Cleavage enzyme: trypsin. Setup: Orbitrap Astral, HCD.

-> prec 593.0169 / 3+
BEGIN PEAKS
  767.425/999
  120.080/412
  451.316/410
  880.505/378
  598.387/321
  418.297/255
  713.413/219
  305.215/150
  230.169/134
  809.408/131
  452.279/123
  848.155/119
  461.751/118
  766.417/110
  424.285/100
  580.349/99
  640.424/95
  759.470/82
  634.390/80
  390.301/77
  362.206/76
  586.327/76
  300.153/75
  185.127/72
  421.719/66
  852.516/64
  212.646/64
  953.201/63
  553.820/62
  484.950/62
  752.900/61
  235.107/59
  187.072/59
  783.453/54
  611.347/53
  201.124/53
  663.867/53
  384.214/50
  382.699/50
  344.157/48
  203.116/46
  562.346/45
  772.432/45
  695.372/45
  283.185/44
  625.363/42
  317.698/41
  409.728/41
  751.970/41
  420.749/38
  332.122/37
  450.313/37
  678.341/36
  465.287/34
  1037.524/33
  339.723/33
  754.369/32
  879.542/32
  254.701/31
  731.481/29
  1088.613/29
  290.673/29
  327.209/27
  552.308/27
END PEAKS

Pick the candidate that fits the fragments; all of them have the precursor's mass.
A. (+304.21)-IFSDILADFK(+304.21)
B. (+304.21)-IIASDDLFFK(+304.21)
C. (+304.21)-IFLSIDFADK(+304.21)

A fits best. Matched b and y fragment ions: 6 for A, 4 for B and 2 for C.

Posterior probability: 99%
Assignments: y1 (451.316) | y2 (598.387) | y3 (713.413) | b1 (418.297) | b4 (767.425) | b5 (880.505) | y4-NH3++ (384.214) | b3-H2O (634.390) | a1 (390.301) | a5 (852.516) | int(LA) (185.127) | int(AD) (187.072) | int(FS) (235.107) | int(LAD) (300.153) | imm(F) (120.080) | tag ion (305.215)